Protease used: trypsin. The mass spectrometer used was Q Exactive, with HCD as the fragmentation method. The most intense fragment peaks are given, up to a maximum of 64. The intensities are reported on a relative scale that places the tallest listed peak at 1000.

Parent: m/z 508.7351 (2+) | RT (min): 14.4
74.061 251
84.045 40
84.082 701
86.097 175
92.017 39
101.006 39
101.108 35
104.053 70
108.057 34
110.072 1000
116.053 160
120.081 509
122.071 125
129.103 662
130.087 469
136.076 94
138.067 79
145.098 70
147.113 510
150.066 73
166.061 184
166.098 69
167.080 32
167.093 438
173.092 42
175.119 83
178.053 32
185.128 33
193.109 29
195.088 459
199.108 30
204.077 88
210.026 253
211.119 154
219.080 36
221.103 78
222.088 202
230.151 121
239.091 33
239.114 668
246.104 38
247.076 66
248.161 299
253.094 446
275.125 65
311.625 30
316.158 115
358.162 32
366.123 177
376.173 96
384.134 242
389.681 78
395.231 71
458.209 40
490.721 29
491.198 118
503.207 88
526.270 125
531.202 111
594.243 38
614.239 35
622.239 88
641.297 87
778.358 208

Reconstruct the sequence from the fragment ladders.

Precursor (2+) at m/z 508.7351: neutral mass 1015.456 Da.

From a start of water plus a proton (19.018), the y ions read from the C-terminal end:
y1 147.113: +128.095 = K
y2 248.161: +101.048 = T
y3 395.231: +147.070 = F
y4 526.270: +131.039 = M
y5 641.297: +115.027 = D
y6 778.358: +137.061 = H
The gap from the last y ion to the whole peptide (MH+) is 238.10, which corresponds to a gap consistent with H + T

b series, N-terminal residue first, counted from a proton (1.007):
b2 239.114: +238.107 = a gap consistent with H + T
b3 376.173: +137.059 = H
b4 491.198: +115.025 = D
b5 622.239: +131.041 = M
Mass difference, last b ion to MH+ minus H2O: 376.21 = a stretch that the mass alone does not identify

These steps get as far as [gap 238.107]HDMFTK, leaving the gaps open.

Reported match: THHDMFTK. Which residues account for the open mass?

238.107 = TH (calculated 238.107)
Total: 1015.455 Da calculated, 1015.456 Da from the precursor.

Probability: 99%
Annotated peaks: a1 = 74.061; imm K-NH3 = 84.082; imm K = 101.108; imm M = 104.053; imm H = 110.072; imm F = 120.081; y1-H2O = 129.103; y1-NH3 = 130.087; y1 = 147.113; a2 = 211.119; int. DM-CO = 219.080; b2-H2O = 221.103; y2-H2O = 230.151; b2 = 239.114; b4++ = 246.104; int. DM = 247.076; y2 = 248.161; int. HD = 253.094; int. HH = 275.125; b5++ = 311.625; b3-H2O = 358.162; b3 = 376.173; int. HDM = 384.134; y6++ = 389.681; y3 = 395.231; y7++ = 458.209; b4 = 491.198; y4 = 526.270; int. HDMF = 531.202; a5 = 594.243; b5 = 622.239; y5 = 641.297; y6 = 778.358